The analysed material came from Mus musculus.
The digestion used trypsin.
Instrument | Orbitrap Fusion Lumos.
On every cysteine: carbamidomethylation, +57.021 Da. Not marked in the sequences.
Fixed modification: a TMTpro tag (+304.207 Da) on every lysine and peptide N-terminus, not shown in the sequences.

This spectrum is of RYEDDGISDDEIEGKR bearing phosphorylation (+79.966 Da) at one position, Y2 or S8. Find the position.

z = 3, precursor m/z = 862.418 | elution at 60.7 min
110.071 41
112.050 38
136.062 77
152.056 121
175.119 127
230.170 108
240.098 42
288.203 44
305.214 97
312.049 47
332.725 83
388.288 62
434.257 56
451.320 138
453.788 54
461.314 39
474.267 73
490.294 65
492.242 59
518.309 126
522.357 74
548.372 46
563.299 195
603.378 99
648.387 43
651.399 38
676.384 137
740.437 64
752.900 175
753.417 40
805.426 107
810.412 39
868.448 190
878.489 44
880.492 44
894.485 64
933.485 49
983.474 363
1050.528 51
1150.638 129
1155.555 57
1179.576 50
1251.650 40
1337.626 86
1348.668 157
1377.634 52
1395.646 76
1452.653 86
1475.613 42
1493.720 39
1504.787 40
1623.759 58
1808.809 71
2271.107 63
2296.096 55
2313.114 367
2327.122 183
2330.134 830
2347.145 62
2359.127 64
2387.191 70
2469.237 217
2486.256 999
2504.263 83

The modification is assigned to S8: RYEDDGIS(ph)DDEIEGKR. b5++ at 492.242, b4 at 868.448 and b5 at 983.474 can be matched with the modification on S8, but not with it on Y2.

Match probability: 0.99
Fragment ions: 175.119: y1 +R | 332.725: y3++ +GK | 453.788: y5++ +IE | 518.309: y6++ +E | 1150.638: y7 +D | 461.314: b1 +R | 753.417: b3 +YE | 868.448: b4 +D | 983.474: b5 +D | 492.242: b5++ | 1504.787: y11-H3PO4 | 752.900: y11-H3PO4++ | 810.412: y12-H3PO4++ | 1337.626: b9-H3PO4 | 1452.653: b10-H3PO4 | 305.214: cleaved tag